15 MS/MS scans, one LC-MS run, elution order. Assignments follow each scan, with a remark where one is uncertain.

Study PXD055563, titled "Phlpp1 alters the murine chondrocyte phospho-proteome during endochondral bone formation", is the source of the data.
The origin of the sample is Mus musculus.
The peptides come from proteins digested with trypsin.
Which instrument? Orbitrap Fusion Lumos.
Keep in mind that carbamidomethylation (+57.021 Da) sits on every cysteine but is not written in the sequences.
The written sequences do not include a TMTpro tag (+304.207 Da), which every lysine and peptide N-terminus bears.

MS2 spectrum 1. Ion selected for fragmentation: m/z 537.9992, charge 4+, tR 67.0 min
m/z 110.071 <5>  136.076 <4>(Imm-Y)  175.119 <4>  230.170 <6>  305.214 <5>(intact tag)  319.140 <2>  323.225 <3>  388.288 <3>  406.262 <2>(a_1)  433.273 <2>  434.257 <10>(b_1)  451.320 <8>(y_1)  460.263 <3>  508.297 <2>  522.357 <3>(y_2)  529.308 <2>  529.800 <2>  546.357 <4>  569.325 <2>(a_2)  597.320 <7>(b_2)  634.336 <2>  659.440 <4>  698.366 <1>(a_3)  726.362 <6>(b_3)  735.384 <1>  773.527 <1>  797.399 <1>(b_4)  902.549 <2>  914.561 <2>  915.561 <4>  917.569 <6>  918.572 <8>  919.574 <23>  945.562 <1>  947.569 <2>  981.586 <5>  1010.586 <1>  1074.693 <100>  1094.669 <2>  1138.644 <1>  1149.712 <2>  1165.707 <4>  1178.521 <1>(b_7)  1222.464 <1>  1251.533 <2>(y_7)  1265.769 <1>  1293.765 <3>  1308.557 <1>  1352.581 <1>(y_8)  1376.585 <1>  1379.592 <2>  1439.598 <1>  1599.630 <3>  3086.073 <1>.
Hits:
1) EYEATLEECCAK with a calcium ion in place of two protons (+37.947 Da) (unlocalised): 0.90

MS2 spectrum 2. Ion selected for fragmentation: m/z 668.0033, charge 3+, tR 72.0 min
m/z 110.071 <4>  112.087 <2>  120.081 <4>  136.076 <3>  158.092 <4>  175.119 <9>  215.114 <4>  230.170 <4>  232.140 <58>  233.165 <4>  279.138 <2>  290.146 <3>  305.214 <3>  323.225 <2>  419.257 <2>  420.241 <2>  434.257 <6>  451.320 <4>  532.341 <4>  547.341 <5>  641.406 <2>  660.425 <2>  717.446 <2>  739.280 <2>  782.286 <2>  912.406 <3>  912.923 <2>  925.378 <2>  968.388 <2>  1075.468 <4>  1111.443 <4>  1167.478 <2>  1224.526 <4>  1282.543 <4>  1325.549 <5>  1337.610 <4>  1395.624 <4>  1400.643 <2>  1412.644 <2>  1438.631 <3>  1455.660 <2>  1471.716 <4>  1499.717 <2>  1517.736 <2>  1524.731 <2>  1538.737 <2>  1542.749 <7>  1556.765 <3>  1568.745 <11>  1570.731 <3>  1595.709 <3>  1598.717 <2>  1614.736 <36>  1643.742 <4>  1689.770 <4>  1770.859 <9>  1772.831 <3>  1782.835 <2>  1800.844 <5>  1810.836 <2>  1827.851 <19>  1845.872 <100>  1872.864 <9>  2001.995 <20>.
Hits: unknown

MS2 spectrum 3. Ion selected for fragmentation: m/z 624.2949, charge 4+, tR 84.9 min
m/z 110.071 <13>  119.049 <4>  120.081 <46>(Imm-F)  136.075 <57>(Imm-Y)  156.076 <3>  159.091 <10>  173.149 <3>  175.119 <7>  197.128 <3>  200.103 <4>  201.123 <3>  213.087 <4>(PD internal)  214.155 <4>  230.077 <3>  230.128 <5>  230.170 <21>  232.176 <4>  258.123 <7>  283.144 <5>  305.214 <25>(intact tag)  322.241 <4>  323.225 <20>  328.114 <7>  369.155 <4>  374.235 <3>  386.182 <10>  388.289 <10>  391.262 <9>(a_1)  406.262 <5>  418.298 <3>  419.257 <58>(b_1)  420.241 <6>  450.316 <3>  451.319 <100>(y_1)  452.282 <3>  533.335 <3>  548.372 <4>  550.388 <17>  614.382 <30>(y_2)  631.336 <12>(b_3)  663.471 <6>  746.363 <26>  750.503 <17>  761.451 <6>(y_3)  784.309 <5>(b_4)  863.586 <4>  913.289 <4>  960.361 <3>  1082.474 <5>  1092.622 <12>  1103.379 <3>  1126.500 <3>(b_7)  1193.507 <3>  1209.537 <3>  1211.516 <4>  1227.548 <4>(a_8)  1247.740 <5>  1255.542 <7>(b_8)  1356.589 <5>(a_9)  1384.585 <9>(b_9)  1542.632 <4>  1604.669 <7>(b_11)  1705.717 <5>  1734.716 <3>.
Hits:
1) NPDDITQEEYGEFYK and a calcium ion in place of two protons (+37.947 Da), position not fixed by the fragments: 0.90

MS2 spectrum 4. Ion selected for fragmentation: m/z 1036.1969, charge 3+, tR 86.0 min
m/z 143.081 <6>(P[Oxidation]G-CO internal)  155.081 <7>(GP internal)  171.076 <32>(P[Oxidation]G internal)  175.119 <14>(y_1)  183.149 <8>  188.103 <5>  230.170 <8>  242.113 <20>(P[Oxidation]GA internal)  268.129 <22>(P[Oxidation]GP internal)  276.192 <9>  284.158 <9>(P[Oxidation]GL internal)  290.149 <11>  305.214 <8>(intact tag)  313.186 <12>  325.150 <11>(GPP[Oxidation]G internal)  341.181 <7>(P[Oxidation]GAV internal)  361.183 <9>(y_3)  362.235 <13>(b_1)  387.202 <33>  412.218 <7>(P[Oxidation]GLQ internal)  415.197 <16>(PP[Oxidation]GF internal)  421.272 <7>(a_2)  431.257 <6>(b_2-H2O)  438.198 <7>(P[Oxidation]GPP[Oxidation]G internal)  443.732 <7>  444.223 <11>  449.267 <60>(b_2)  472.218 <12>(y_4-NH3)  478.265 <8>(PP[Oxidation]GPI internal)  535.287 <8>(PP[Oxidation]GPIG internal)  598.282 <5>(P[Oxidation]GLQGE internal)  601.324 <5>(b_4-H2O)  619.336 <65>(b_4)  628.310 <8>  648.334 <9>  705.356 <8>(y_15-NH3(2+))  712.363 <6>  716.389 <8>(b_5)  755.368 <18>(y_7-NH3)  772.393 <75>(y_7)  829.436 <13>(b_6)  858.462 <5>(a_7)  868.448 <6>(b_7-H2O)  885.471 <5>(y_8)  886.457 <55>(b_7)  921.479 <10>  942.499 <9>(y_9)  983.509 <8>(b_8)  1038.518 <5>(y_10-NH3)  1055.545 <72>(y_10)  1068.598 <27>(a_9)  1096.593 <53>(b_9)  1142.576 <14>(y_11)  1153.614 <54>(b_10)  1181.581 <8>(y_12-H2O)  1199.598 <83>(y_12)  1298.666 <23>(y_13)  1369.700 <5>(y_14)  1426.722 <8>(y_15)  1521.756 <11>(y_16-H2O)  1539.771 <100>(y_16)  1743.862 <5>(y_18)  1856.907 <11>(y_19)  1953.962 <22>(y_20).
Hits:
1) GSP[Oxidation]GPP[Oxidation]GPIGPP[Oxidation]GFP[Oxidation]GAVGSP[Oxidation]GLP[Oxidation]GLQGER: 0.70

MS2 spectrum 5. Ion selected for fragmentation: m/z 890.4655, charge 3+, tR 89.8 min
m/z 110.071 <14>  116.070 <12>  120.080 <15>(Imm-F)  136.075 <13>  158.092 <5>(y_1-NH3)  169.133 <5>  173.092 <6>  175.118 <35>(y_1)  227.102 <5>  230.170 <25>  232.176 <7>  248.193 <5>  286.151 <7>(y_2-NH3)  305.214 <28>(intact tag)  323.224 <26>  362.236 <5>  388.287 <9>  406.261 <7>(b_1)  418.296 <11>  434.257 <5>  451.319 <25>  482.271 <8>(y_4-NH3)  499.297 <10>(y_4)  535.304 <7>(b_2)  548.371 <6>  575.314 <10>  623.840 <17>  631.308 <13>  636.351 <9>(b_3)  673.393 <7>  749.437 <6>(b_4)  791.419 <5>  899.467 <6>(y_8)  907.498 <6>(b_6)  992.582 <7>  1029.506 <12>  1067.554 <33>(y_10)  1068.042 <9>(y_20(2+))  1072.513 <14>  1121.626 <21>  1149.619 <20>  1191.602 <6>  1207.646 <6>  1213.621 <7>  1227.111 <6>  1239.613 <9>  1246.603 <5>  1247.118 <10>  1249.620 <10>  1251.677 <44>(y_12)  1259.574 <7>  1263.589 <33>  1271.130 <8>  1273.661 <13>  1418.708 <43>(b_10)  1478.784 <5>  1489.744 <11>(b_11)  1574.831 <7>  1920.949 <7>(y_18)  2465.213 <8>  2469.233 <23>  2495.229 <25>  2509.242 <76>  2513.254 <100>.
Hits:
1) TETITGFQVDAIPANGQTPVQR + a sodium ion in place of a proton (+21.982 Da) (site open): 0.90

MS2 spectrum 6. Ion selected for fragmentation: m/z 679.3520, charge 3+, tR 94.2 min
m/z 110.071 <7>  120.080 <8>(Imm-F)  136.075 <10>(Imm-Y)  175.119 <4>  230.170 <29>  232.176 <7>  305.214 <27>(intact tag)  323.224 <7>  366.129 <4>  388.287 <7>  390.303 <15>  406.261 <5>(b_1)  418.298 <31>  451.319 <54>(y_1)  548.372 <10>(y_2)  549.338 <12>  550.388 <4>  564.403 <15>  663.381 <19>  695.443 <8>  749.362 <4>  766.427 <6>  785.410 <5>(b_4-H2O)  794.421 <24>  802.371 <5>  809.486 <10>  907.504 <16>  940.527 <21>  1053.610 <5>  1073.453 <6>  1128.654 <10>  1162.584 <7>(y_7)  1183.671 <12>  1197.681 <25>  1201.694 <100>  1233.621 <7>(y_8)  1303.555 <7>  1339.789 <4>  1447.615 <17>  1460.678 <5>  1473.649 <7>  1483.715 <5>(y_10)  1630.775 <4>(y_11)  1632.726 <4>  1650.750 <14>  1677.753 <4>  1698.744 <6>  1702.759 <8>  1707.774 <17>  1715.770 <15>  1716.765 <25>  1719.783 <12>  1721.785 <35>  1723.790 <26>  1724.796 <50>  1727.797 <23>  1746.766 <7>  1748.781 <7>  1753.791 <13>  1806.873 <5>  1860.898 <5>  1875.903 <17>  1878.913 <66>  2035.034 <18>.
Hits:
1) TFSYAGFEMQPK + a sodium ion in place of a proton (+21.982 Da) (site open): 0.40

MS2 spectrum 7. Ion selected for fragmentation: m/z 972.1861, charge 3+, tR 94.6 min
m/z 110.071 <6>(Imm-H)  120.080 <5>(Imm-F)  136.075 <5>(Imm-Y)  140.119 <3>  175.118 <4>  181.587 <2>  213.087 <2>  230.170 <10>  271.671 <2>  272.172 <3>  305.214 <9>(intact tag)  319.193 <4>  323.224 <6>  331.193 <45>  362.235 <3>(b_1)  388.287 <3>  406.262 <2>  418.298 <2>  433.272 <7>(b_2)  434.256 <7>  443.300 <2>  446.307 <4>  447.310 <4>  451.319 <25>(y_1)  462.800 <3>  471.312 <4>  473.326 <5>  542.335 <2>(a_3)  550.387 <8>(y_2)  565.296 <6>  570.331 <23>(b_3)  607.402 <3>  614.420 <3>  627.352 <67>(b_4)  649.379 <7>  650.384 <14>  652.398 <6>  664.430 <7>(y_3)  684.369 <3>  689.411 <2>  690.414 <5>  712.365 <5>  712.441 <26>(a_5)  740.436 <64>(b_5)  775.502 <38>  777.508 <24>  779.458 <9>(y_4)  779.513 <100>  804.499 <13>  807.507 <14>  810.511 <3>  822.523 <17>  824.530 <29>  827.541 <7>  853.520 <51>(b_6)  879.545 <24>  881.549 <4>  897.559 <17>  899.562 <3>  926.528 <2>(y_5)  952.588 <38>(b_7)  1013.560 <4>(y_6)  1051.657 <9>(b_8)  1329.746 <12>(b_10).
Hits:
1) GAHGIIVVYDVTDQESFN[Deamidated]NVK: 0.95

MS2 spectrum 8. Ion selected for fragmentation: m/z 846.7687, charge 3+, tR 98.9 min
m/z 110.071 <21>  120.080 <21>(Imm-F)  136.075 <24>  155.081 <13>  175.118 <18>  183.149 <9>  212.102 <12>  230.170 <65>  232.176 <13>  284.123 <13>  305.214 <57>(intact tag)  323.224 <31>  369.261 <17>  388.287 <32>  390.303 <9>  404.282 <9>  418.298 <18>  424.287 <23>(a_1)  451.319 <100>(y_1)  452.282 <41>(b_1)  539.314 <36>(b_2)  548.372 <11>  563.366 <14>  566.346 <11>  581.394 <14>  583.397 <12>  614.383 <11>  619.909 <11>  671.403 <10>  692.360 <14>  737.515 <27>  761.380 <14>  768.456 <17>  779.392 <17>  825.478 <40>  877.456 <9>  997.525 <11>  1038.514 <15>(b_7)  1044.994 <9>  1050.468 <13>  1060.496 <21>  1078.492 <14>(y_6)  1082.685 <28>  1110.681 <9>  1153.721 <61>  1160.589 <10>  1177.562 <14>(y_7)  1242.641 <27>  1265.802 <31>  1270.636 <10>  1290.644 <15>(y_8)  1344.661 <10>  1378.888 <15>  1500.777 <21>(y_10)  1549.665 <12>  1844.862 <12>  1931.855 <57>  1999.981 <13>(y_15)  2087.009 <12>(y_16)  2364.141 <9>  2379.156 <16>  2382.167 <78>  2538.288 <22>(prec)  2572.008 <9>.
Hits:
1) FSPNSSNPIIVSCGWDK + a sodium ion in place of a proton (+21.982 Da) (site open): 0.40

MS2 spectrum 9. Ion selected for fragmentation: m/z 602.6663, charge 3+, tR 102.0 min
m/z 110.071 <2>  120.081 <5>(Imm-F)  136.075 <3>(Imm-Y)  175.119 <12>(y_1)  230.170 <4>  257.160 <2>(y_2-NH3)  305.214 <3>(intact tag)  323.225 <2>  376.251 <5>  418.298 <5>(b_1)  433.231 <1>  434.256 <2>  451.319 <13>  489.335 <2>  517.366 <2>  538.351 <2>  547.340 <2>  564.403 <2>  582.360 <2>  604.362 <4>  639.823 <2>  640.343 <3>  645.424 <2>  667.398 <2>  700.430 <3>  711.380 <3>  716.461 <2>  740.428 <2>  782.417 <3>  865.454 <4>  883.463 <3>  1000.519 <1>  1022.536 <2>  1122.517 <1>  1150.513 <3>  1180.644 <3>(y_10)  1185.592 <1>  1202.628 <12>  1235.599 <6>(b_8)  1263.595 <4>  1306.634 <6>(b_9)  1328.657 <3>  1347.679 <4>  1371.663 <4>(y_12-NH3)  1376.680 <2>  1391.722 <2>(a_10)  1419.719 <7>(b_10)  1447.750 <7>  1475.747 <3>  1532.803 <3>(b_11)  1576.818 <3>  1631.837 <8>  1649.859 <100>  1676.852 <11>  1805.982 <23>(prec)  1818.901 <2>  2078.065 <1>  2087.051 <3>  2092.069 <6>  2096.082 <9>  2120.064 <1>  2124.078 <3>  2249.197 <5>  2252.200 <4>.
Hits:
1) LGEYGFQNALIVR and a sodium ion in place of a proton (+21.982 Da), position not fixed by the fragments: 0.70
2) LGEYGFQNAILVR with a sodium ion in place of a proton (+21.982 Da) (unlocalised): 0.20
Mass alone cannot separate the I and L versions.

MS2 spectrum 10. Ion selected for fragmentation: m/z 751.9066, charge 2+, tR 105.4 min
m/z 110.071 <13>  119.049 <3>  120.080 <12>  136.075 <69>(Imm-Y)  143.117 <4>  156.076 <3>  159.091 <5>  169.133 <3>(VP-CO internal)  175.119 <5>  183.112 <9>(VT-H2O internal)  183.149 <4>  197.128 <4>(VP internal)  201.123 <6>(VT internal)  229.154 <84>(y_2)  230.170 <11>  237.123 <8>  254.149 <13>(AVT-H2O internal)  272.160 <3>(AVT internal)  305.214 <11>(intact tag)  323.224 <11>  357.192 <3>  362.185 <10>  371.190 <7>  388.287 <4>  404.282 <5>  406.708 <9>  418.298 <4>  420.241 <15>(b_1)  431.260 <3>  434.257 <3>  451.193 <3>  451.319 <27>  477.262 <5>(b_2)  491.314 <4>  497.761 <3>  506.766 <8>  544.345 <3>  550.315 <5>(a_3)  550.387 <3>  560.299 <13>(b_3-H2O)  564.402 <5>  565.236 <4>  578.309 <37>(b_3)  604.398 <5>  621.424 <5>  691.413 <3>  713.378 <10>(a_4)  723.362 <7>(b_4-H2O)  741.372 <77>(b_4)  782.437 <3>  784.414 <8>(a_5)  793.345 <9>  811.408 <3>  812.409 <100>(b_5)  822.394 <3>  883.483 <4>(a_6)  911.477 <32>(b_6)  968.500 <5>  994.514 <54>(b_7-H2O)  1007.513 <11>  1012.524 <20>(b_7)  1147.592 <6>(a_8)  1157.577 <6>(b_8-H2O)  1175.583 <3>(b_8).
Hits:
1) DGTYAVTYVPL: 0.99

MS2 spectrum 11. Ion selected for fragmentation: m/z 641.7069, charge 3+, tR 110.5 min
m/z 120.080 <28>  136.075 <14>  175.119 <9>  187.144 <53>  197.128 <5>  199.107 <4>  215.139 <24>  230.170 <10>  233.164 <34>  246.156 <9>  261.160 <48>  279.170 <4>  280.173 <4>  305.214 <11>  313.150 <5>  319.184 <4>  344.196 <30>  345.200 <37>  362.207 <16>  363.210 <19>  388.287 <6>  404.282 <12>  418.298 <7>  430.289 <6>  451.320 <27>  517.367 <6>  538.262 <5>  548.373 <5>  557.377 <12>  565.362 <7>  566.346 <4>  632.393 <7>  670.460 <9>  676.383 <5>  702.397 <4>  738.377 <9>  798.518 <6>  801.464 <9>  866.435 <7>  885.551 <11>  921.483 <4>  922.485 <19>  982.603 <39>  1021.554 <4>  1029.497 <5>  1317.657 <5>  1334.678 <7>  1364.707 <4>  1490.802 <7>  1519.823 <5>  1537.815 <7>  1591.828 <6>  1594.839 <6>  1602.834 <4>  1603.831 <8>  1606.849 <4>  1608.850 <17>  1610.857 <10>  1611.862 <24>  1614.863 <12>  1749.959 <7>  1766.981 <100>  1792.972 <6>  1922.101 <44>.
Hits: none found

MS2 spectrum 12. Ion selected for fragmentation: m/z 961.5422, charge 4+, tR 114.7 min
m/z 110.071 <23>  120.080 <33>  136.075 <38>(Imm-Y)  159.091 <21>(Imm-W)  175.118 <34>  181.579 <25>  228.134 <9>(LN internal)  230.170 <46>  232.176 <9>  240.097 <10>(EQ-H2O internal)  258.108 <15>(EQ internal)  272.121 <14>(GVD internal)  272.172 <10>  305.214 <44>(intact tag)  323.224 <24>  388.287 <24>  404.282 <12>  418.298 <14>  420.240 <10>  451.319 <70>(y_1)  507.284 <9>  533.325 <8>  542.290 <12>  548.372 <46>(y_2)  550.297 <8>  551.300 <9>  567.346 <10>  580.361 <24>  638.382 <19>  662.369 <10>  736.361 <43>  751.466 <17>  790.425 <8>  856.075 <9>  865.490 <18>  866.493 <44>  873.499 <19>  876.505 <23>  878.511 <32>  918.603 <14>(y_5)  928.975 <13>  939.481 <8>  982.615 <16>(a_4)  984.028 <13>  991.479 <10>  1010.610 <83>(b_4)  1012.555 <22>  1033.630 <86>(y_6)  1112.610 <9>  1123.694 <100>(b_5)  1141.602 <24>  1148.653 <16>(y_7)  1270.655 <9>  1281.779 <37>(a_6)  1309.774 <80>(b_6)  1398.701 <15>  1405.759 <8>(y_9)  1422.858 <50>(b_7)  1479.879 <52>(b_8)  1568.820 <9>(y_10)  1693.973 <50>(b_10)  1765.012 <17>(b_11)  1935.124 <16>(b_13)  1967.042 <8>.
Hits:
1) KGSELWLGVDALGLNIYEQN[Deamidated]DRLTPK: 0.99

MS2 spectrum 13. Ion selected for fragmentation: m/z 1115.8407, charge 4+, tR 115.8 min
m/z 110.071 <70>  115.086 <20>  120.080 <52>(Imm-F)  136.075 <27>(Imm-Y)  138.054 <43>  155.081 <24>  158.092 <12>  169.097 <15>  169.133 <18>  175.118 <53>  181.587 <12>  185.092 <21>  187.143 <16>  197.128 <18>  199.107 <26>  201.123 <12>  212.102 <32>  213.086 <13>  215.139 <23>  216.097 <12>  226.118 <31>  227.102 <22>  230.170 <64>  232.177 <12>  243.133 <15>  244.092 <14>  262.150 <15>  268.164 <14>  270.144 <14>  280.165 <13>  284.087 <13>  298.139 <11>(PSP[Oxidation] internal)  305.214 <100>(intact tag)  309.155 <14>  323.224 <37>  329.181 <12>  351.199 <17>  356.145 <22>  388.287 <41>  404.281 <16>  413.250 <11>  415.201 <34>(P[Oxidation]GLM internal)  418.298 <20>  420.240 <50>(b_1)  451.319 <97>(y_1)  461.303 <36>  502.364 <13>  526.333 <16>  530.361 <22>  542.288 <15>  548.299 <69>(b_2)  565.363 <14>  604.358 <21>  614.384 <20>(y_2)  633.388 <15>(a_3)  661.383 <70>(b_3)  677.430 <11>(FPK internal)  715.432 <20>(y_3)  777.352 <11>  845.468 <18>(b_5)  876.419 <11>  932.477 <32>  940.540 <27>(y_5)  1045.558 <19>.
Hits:
1) DQIPSP[Oxidation]GLMVFPKPQTALEYTFSMSEPQTYK selected as M+1: 0.50
2) DQIPSPGLM[Oxidation]VFPKPQTALEYTFSMSEPQTYK selected as M+1: 0.20
3) DQIPSPGLMVFPKPQTALEYTFSM[Oxidation]SEPQTYK selected as M+1: 0.10
Positional isomers that this scan does not fully resolve.

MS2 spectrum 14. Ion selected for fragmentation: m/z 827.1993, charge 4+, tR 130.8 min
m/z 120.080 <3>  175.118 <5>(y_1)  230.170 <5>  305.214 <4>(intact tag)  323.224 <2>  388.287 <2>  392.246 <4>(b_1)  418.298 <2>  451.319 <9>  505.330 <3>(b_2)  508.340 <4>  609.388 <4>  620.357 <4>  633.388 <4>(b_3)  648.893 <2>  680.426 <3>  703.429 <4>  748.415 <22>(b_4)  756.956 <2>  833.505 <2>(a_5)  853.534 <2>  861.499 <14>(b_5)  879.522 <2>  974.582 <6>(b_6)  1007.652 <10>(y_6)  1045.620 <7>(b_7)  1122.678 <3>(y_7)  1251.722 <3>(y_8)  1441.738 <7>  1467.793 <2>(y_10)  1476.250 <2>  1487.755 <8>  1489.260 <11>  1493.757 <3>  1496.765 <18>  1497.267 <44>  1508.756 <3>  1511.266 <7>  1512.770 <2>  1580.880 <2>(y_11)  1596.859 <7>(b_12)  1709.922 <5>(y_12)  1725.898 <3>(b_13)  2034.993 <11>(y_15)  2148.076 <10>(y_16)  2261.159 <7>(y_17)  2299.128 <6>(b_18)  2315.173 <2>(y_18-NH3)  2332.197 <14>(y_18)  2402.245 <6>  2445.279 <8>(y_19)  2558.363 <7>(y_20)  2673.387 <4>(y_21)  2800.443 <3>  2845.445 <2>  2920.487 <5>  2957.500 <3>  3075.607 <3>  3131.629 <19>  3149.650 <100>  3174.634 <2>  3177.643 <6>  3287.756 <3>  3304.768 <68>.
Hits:
1) SLQDIIAILGMDELSEEDKLTVSR, carrying a sodium ion in place of a proton (+21.982 Da) at an undetermined site: 0.90

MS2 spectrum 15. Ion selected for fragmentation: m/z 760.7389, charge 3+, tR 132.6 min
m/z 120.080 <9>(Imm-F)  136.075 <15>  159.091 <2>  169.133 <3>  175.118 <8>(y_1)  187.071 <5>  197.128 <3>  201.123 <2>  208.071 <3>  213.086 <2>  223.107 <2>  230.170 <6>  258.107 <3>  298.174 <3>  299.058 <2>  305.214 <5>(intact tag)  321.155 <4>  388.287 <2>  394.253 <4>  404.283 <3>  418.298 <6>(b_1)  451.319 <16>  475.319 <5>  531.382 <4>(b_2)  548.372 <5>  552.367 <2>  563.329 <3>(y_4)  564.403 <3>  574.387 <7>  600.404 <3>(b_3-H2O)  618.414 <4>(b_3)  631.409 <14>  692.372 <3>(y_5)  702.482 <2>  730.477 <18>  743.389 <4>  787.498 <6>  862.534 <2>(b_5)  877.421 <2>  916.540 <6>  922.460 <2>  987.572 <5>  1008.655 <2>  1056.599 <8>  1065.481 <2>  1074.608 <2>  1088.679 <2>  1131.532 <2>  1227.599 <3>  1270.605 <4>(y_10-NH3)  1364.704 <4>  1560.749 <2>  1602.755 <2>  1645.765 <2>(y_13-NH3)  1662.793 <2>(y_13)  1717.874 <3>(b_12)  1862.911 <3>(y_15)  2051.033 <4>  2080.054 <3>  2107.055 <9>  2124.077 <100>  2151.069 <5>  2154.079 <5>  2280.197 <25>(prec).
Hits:
1) LLSPFMPFVTEELFQR + a sodium ion in place of a proton (+21.982 Da) (site open): 0.40